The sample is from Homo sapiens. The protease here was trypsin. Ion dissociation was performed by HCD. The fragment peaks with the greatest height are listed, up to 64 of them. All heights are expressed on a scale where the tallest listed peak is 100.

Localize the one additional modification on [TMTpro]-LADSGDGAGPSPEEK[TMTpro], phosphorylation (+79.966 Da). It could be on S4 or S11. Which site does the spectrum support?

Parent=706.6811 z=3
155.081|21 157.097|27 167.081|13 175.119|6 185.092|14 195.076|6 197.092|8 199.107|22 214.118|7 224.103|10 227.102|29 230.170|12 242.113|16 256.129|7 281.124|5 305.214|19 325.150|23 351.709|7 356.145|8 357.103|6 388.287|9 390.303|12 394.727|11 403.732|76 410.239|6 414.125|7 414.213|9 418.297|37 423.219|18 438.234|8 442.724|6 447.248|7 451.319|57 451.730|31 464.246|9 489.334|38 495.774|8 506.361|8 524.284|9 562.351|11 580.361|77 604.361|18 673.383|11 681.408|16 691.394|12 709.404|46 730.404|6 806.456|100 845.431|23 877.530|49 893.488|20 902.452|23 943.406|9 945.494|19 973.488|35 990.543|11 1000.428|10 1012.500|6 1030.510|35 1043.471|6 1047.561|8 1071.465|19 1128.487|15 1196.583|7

Checked against y5+ at 893.488, b8+ at 1071.465 and b9+ at 1128.487: S4 fits, no fit for S11. The modification lies on S4, hence [TMTpro]-LADS[Phospho]GDGAGPSPEEK[TMTpro].

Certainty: 0.99
Marked peaks: y4+ = 806.456 | y2+ = 580.361 | y4++ = 403.732 | y1+ = 451.319 | y3+ = 709.404 | b2+ = 489.334 | b1+ = 418.297 | b9-H3PO4+ = 1030.510 | b8-H3PO4+ = 973.488 | int(PE) = 227.102 | int(PS-CO) = 157.097 | b7-H3PO4+ = 902.452 | b6-H3PO4+ = 845.431 | int(PE-CO) = 199.107 | int(GP) = 155.081 | y5+ = 893.488 | b8+ = 1071.465 | cleaved tag = 305.214 | b3+ = 604.361 | int(GPS) = 242.113 | b9+ = 1128.487 | int(PS) = 185.092 | int(PS-H2O) = 167.081 | y3-H2O+ = 691.394 | a1+ = 390.303 | y2-H2O+ = 562.351 | y4-H2O++ = 394.727 | y6+ = 990.543 | b4-H3PO4+ = 673.383 | int(GPS-H2O) = 224.103 | b7+ = 1000.428 | b6+ = 943.406 | y7++ = 524.284 | int(PEE) = 356.145 | y7+ = 1047.561 | y6++ = 495.774 | y5++ = 447.248 | b5-H3PO4+ = 730.404 | a8+ = 1043.471